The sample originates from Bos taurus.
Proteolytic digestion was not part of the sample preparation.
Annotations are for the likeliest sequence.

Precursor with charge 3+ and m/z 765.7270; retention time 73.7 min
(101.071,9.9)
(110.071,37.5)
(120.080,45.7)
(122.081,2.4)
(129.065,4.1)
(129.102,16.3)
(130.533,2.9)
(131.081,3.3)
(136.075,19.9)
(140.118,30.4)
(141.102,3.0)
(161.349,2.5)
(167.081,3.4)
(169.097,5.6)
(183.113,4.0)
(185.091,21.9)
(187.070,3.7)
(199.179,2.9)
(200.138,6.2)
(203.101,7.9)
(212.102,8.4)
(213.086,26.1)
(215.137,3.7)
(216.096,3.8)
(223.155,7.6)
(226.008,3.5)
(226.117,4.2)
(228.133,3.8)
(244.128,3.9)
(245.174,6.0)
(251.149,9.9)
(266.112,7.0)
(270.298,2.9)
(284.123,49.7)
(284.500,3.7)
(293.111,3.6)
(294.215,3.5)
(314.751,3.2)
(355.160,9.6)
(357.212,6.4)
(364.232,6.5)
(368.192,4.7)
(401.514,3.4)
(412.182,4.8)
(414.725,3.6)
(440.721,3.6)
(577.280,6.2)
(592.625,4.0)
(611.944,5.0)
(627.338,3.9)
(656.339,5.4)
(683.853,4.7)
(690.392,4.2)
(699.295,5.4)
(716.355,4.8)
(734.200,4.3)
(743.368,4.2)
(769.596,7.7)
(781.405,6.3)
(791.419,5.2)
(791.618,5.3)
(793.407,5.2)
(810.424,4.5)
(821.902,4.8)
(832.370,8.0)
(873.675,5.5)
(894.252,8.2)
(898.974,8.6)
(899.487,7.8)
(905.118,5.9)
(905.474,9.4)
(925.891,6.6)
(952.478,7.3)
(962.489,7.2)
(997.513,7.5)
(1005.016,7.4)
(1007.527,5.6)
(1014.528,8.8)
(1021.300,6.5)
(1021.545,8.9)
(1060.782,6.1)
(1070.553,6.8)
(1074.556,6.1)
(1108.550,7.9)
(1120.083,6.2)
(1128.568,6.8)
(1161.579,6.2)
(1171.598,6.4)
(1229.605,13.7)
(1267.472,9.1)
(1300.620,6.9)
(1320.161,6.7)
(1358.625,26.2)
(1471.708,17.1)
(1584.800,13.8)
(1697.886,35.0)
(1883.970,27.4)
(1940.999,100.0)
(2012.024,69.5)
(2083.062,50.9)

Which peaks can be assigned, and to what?
  699.30 y6
  1229.61 y10
  1358.63 y11
  1471.71 y12
  1584.80 y13
  1697.89 y14
  898.97 y15(2+)
  1883.97 y16
  1941.00 y17
  2012.02 y18
  2083.06 y19
  213.09 b2
  284.12 b3
  355.16 b4
  412.18 b5
  187.07 y2-H2O
  962.49 y17-NH3(2+)
  997.51 y18-H2O(2+)
  266.11 b3-H2O
  185.09 a2
  101.07 int(AG-CO)
  129.07 int(AG)
  141.10 int(PA-CO)
  169.10 int(PA)
  200.14 int(NL-CO)
  216.10 int(AGS)
  226.12 int(GSV-H2O)
  228.13 int(NL)
  244.13 int(GSV)
  357.21 int(GSVI)
  110.07 Imm-H
  120.08 Imm-F

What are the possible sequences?
DPAAGSVILLENLRFHVEEEG
Match confidence: near certain, 99%
Other candidates: nothing close

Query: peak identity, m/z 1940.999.
m/z 1940.999 = y17; the last 17 residues (GSVILLENLRFHVEEEG), charge 1+.